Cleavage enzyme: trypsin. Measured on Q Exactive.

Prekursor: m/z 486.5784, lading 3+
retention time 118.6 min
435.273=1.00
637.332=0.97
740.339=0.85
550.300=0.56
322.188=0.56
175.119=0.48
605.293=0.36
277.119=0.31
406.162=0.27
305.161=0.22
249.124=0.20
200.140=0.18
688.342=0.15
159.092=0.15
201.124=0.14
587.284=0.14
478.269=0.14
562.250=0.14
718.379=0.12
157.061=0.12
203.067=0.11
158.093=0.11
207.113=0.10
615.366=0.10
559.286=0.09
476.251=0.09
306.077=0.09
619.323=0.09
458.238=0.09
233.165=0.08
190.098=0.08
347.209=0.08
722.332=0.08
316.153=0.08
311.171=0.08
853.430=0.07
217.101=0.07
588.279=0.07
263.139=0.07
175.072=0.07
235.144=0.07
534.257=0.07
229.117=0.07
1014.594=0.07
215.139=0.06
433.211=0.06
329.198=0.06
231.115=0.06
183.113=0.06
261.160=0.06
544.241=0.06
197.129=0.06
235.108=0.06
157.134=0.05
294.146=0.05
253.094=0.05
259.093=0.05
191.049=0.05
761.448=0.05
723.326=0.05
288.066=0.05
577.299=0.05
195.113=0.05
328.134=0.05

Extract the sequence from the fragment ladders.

With a charge of 3+, the precursor at m/z 486.5784 amounts to 1456.713 Da as a neutral molecule.

y ions: C-terminus first, starting mass water plus a proton (19.018):
y1 175.119: +156.101 = R
y2 322.188: +147.069 = F
y3 435.273: +113.085 = L/I
y4 550.300: +115.027 = D
y5 637.332: +87.032 = S
y6 740.339: +103.007 = C
y7 853.430: +113.091 = L/I
Last y ion to whole peptide (MH+): 604.29 = a gap that this step does not resolve

b series from the N-terminal end, starting value H+ (1.007):
b2 200.140: +199.133 = tentatively A + K, order unknown
b3 347.209: +147.069 = F
b4 476.251: +129.042 = E
b5 605.293: +129.042 = E
b6 718.379: +113.086 = L/I

Sequence with mass gaps: [199.133]FEELCSDLFR. Each L may be isoleucine.

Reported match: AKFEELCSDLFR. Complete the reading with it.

199.133 = AK (calculated 199.132)
Whole peptide: calculated 1456.702 Da, measured 1456.713.

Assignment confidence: 99%
Annotation: y3 = 435.273, y5 = 637.332, y6 = 740.339, y4 = 550.300, y2 = 322.188, y1 = 175.119, b5 = 605.293, internal FE = 277.119, internal FEE = 406.162, y2-NH3 = 305.161, internal FE-CO = 249.124, b2 = 200.140, internal DL-CO = 201.124, b5-H2O = 587.284, b6 = 718.379, internal SD = 203.067, y1-NH3 = 158.093, b4 = 476.251, internal CSD = 306.077, y5-H2O = 619.323, b4-H2O = 458.238, internal LF-CO = 233.165, b3 = 347.209, y6-H2O = 722.332, internal SDL = 316.153, y7 = 853.430, internal LC = 217.101, internal SD-CO = 175.072, internal KFEE = 534.257, internal DL = 229.117, b3-H2O = 329.198, b2-NH3 = 183.113, internal LF = 261.160, b5-H2O^2+ = 294.146, internal EE = 259.093, internal CS = 191.049, internal CSD-H2O = 288.066, a5 = 577.299